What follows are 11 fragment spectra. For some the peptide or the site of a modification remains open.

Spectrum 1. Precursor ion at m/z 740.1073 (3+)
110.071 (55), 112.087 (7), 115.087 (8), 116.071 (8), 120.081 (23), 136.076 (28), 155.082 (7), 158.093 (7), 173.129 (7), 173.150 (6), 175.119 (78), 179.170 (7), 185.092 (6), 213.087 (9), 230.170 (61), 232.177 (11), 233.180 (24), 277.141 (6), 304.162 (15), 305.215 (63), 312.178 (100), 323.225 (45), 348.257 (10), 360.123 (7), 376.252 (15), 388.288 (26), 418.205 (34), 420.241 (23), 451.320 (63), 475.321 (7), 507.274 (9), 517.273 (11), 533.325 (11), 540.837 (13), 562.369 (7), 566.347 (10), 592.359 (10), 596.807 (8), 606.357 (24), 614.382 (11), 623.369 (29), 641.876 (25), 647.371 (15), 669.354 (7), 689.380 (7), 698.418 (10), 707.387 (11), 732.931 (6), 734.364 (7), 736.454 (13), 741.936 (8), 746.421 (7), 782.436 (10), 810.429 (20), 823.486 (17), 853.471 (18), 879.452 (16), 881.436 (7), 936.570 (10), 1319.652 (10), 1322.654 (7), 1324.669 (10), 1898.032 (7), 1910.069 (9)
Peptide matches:
1. (tmtpro)-AK(tmtpro)SQGMALSLGDK(tmtpro) [0.99]
Elemental formula: C78[13C]21H171N19[15N]6O28S
Backbone bonds with an ion: 9 of 12
Source protein: Coatomer subunit beta (COPB1, P53618)
Species: Homo sapiens
Assigned peaks:
110.071 (55) "unassigned", 112.087 (7) "unassigned", 115.087 (8) "unassigned", 116.071 (8) "unassigned", 120.081 (23) "unassigned", 136.076 (28) "unassigned", 155.082 (7) "unassigned", 158.093 (7) "unassigned", 173.129 (7) "unassigned", 173.150 (6) "unassigned", 175.119 (78) "unassigned", 179.170 (7) "unassigned", 185.092 (6) "unassigned", 213.087 (9) "unassigned", 230.170 (61) "unassigned", 232.177 (11) "unassigned", 233.180 (24) "unassigned", 277.141 (6) "unassigned", 304.162 (15) "unassigned", 305.215 (63) "tag ion", 312.178 (100) "unassigned", 323.225 (45) "unassigned", 348.257 (10) "a1", 360.123 (7) "unassigned", 376.252 (15) "b1", 388.288 (26) "unassigned", 418.205 (34) "unassigned", 420.241 (23) "unassigned", 451.320 (63) "y1", 475.321 (7) "unassigned", 507.274 (9) "unassigned", 517.273 (11) "unassigned", 533.325 (11) "unassigned", 540.837 (13) "b5++", 562.369 (7) "unassigned", 566.347 (10) "y2", 592.359 (10) "unassigned", 596.807 (8) "unassigned", 606.357 (24) "b6++", 614.382 (11) "unassigned", 623.369 (29) "y3", 641.876 (25) "b7++", 647.371 (15) "unassigned", 669.354 (7) "unassigned", 689.380 (7) "unassigned", 698.418 (10) "b8++", 707.387 (11) "unassigned", 732.931 (6) "b9-H2O++", 734.364 (7) "unassigned", 736.454 (13) "y4", 741.936 (8) "b9++", 746.421 (7) "unassigned", 782.436 (10) "unassigned", 810.429 (20) "unassigned", 823.486 (17) "y5", 853.471 (18) "unassigned", 879.452 (16) "unassigned", 881.436 (7) "unassigned", 936.570 (10) "y6", 1319.652 (10) "unassigned", 1322.654 (7) "unassigned", 1324.669 (10) "unassigned", 1898.032 (7) "unassigned", 1910.069 (9) "unassigned"

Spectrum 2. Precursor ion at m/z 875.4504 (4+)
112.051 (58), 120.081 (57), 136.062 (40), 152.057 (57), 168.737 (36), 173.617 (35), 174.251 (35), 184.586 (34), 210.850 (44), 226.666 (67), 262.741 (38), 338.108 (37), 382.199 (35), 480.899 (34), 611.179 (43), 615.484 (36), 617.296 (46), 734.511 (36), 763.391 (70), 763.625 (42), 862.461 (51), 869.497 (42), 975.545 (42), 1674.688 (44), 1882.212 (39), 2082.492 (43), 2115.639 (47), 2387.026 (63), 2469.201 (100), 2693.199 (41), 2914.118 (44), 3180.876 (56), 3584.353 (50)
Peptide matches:
1. (tmtpro)-SENQVLGQYIENLMSASSVFQTTDTK(tmtpro) [0.60]
2. something else [0.40]
Assigned peaks:
112.051 (58) "unassigned", 120.081 (57) "imm(F)", 136.062 (40) "unassigned", 152.057 (57) "unassigned", 168.737 (36) "unassigned", 173.617 (35) "unassigned", 174.251 (35) "unassigned", 184.586 (34) "unassigned", 210.850 (44) "unassigned", 226.666 (67) "unassigned", 262.741 (38) "unassigned", 338.108 (37) "unassigned", 382.199 (35) "unassigned", 480.899 (34) "unassigned", 611.179 (43) "unassigned", 615.484 (36) "unassigned", 617.296 (46) "unassigned", 734.511 (36) "unassigned", 763.391 (70) "b4", 763.625 (42) "unassigned", 862.461 (51) "b5", 869.497 (42) "y5", 975.545 (42) "b6", 1674.688 (44) "unassigned", 1882.212 (39) "unassigned", 2082.492 (43) "unassigned", 2115.639 (47) "unassigned", 2387.026 (63) "unassigned", 2469.201 (100) "unassigned", 2693.199 (41) "unassigned", 2914.118 (44) "unassigned", 3180.876 (56) "unassigned", 3584.353 (50) "unassigned"

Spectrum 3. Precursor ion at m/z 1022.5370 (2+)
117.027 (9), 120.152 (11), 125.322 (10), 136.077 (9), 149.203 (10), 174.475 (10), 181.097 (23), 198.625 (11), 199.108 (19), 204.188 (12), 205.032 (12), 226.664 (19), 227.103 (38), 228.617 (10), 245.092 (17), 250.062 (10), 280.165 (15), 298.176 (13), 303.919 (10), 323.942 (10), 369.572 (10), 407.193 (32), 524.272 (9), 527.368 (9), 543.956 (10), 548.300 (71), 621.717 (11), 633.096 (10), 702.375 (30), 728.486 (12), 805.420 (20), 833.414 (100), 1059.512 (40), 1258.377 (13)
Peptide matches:
1. (tmtpro)-GADPGMPEPTVLSLLWG [0.90]
Elemental formula: C87[13C]7H147N19[15N]2O27S
Backbone bonds with an ion: 4 of 16
Source protein: Mitochondrial import receptor subunit TOM7 homolog (TOMM7, Q9P0U1)
Species: Homo sapiens
Assigned peaks:
117.027 (9) "unassigned", 120.152 (11) "unassigned", 125.322 (10) "unassigned", 136.077 (9) "unassigned", 149.203 (10) "unassigned", 174.475 (10) "unassigned", 181.097 (23) "unassigned", 198.625 (11) "unassigned", 199.108 (19) "unassigned", 204.188 (12) "unassigned", 205.032 (12) "unassigned", 226.664 (19) "unassigned", 227.103 (38) "unassigned", 228.617 (10) "unassigned", 245.092 (17) "unassigned", 250.062 (10) "unassigned", 280.165 (15) "internal PTV-H2O", 298.176 (13) "internal PTV", 303.919 (10) "unassigned", 323.942 (10) "unassigned", 369.572 (10) "unassigned", 407.193 (32) "unassigned", 524.272 (9) "internal PEPTV", 527.368 (9) "unassigned", 543.956 (10) "unassigned", 548.300 (71) "b3", 621.717 (11) "unassigned", 633.096 (10) "unassigned", 702.375 (30) "b5", 728.486 (12) "unassigned", 805.420 (20) "a6", 833.414 (100) "b6", 1059.512 (40) "b8", 1258.377 (13) "unassigned"

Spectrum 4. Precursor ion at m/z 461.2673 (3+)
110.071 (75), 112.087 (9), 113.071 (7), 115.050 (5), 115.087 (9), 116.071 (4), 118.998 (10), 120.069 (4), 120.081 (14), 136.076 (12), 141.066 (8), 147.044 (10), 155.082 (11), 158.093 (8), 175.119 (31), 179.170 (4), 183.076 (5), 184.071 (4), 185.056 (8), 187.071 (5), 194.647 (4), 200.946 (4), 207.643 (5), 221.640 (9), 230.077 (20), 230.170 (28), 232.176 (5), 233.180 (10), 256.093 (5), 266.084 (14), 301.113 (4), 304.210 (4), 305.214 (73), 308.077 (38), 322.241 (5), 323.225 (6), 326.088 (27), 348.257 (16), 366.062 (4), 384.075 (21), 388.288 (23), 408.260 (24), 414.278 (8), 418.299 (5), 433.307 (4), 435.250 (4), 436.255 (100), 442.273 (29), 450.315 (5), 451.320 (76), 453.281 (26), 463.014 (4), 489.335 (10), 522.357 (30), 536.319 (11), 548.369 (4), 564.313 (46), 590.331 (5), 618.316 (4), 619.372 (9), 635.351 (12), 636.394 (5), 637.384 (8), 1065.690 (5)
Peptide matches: no reliable match

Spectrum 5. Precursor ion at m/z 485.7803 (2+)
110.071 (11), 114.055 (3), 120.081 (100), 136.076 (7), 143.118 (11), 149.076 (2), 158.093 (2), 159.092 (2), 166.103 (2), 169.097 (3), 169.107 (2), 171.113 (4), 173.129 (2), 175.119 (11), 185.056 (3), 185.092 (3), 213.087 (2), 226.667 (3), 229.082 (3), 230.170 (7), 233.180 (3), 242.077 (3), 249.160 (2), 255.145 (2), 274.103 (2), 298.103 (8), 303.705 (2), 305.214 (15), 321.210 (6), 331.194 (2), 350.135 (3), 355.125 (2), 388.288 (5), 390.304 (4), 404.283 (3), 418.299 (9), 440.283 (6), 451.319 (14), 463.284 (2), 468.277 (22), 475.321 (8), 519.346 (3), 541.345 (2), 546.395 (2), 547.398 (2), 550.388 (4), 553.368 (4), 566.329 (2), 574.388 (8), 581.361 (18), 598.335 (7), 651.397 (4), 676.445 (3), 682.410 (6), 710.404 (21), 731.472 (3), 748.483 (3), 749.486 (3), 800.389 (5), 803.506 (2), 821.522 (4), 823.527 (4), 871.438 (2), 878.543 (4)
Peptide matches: no peptide assigned

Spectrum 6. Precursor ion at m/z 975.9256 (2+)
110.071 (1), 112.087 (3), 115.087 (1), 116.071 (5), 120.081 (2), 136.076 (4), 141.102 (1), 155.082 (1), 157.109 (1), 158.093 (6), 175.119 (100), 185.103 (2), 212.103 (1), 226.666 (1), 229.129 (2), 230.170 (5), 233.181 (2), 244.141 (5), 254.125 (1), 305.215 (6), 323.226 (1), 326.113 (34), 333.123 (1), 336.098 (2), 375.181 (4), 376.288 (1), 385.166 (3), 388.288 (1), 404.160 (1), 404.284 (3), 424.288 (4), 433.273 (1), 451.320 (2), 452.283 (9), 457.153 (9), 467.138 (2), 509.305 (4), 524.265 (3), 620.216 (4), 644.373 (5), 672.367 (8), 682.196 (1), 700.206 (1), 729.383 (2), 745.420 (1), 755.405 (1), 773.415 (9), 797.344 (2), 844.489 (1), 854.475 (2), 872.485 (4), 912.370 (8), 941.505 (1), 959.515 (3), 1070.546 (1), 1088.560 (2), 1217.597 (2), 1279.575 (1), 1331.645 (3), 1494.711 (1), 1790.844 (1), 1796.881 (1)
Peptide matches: no confident match

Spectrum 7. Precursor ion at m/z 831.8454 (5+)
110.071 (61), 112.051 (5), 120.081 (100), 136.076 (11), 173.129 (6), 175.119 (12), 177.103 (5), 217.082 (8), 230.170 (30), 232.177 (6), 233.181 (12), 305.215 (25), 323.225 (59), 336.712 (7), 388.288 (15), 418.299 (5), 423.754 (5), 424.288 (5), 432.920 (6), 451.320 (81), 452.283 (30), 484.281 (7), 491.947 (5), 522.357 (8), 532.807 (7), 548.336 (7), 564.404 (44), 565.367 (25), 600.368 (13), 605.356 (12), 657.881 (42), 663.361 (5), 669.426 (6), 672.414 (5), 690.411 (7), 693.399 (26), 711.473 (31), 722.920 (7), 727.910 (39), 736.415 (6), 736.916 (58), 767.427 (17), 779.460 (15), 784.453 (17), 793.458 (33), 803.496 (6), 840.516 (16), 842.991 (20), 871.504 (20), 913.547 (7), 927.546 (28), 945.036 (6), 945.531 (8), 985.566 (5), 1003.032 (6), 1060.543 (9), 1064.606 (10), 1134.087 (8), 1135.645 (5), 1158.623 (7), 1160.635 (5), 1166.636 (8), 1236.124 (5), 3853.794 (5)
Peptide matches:
1. (tmtpro)-CK(tmtpro)VM(ox)LGETVSSETTK(tmtpro)FYM(ox)TEIIIQSSER [0.50]
2. something else [0.50]
Assigned peaks:
110.071 (61) "unassigned", 112.051 (5) "unassigned", 120.081 (100) "imm(F)", 136.076 (11) "imm(Y)", 173.129 (6) "unassigned", 175.119 (12) "y1", 177.103 (5) "unassigned", 217.082 (8) "unassigned", 230.170 (30) "unassigned", 232.177 (6) "unassigned", 233.181 (12) "unassigned", 305.215 (25) "tag ion", 323.225 (59) "unassigned", 336.712 (7) "unassigned", 388.288 (15) "unassigned", 418.299 (5) "unassigned", 423.754 (5) "unassigned", 424.288 (5) "unassigned", 432.920 (6) "unassigned", 451.320 (81) "unassigned", 452.283 (30) "unassigned", 484.281 (7) "unassigned", 491.947 (5) "unassigned", 522.357 (8) "unassigned", 532.807 (7) "unassigned", 548.336 (7) "unassigned", 564.404 (44) "unassigned", 565.367 (25) "unassigned", 600.368 (13) "b5++", 605.356 (12) "unassigned", 657.881 (42) "unassigned", 663.361 (5) "unassigned", 669.426 (6) "unassigned", 672.414 (5) "unassigned", 690.411 (7) "unassigned", 693.399 (26) "b7++", 711.473 (31) "unassigned", 722.920 (7) "unassigned", 727.910 (39) "unassigned", 736.415 (6) "unassigned", 736.916 (58) "unassigned", 767.427 (17) "unassigned", 779.460 (15) "unassigned", 784.453 (17) "b9-H2O++", 793.458 (33) "b9++", 803.496 (6) "unassigned", 840.516 (16) "b2", 842.991 (20) "unassigned", 871.504 (20) "unassigned", 913.547 (7) "unassigned", 927.546 (28) "unassigned", 945.036 (6) "unassigned", 945.531 (8) "y8", 985.566 (5) "unassigned", 1003.032 (6) "unassigned", 1060.543 (9) "unassigned", 1064.606 (10) "unassigned", 1134.087 (8) "y16++", 1135.645 (5) "unassigned", 1158.623 (7) "unassigned", 1160.635 (5) "unassigned", 1166.636 (8) "unassigned", 1236.124 (5) "unassigned", 3853.794 (5) "unassigned"

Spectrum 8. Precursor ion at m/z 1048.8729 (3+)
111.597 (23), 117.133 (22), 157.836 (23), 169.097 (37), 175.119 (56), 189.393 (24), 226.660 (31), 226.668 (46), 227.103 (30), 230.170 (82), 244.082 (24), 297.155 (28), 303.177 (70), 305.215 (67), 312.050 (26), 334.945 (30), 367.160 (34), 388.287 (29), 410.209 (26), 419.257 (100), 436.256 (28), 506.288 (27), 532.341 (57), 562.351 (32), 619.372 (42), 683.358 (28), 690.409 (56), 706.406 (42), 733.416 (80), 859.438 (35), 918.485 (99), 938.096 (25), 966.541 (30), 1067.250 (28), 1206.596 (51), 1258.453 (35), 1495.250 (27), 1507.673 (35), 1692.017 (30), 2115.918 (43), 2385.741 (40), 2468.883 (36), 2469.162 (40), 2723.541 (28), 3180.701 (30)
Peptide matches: unassigned

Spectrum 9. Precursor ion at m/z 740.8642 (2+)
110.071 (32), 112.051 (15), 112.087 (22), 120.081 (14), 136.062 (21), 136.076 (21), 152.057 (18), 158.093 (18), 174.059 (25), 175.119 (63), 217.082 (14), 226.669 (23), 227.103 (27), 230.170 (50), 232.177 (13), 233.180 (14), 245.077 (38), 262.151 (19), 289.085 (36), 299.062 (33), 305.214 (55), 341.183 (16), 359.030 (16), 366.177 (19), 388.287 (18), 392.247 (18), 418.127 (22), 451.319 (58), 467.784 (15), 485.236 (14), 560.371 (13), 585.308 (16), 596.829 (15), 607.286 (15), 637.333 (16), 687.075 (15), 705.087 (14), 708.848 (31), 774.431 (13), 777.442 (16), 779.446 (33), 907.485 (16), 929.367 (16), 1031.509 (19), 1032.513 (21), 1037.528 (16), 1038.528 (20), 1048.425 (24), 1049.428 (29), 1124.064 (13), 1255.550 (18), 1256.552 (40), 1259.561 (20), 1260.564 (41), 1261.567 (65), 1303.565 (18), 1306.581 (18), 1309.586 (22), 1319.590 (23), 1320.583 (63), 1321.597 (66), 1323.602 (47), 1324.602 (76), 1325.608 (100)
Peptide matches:
1. (ac)-MDEEPERTK(tmtpro) [0.70]
2. something else [0.30]
Assigned peaks:
110.071 (32) "unassigned", 112.051 (15) "unassigned", 112.087 (22) "imm(R-NH3)", 120.081 (14) "unassigned", 136.062 (21) "unassigned", 136.076 (21) "unassigned", 152.057 (18) "unassigned", 158.093 (18) "unassigned", 174.059 (25) "b1", 175.119 (63) "unassigned", 217.082 (14) "unassigned", 226.669 (23) "unassigned", 227.103 (27) "unassigned", 230.170 (50) "unassigned", 232.177 (13) "unassigned", 233.180 (14) "unassigned", 245.077 (38) "unassigned", 262.151 (19) "unassigned", 289.085 (36) "b2", 299.062 (33) "unassigned", 305.214 (55) "tag ion", 341.183 (16) "unassigned", 359.030 (16) "unassigned", 366.177 (19) "unassigned", 388.287 (18) "unassigned", 392.247 (18) "unassigned", 418.127 (22) "b3", 451.319 (58) "y1", 467.784 (15) "y5++", 485.236 (14) "unassigned", 560.371 (13) "unassigned", 585.308 (16) "unassigned", 596.829 (15) "y7++", 607.286 (15) "unassigned", 637.333 (16) "unassigned", 687.075 (15) "unassigned", 705.087 (14) "unassigned", 708.848 (31) "unassigned", 774.431 (13) "unassigned", 777.442 (16) "unassigned", 779.446 (33) "unassigned", 907.485 (16) "unassigned", 929.367 (16) "b7", 1031.509 (19) "unassigned", 1032.513 (21) "unassigned", 1037.528 (16) "unassigned", 1038.528 (20) "unassigned", 1048.425 (24) "unassigned", 1049.428 (29) "unassigned", 1124.064 (13) "unassigned", 1255.550 (18) "unassigned", 1256.552 (40) "unassigned", 1259.561 (20) "unassigned", 1260.564 (41) "unassigned", 1261.567 (65) "unassigned", 1303.565 (18) "unassigned", 1306.581 (18) "unassigned", 1309.586 (22) "unassigned", 1319.590 (23) "unassigned", 1320.583 (63) "unassigned", 1321.597 (66) "unassigned", 1323.602 (47) "unassigned", 1324.602 (76) "unassigned", 1325.608 (100) "unassigned"

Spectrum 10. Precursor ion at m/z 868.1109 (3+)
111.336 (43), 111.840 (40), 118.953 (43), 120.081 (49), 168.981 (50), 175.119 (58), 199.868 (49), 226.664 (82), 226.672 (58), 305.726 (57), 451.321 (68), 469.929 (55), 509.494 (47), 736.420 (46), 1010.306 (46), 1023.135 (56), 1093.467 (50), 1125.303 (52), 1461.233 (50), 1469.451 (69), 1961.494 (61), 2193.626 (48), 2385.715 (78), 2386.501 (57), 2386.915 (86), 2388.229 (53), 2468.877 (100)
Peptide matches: none found

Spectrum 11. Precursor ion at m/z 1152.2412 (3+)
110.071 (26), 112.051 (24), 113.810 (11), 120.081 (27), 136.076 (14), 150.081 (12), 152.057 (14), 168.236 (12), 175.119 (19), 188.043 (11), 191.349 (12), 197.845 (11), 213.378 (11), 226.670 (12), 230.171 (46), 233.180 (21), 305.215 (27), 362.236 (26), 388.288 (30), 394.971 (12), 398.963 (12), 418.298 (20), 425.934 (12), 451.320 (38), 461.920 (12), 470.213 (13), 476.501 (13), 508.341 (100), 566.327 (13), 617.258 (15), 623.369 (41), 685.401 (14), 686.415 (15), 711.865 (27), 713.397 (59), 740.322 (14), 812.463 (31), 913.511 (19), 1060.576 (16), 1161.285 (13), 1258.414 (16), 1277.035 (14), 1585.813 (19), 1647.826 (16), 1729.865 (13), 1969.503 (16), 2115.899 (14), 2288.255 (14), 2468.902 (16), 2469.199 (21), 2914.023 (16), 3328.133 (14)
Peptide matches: no confident match

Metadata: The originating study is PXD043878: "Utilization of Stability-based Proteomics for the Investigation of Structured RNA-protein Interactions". Sample origin: Homo sapiens. LNCaP nuclear lysates treated with RNA ligands; SPROX, TPP or triple helix pulldown; iFASP digestion, TMT 16-plex labelling, offline C18 cleanup; LC-MS/MS on Orbitrap Exploris 480. Proteolysis was carried out with trypsin. Fragmentation by HCD; spectra measured on Orbitrap Exploris 480.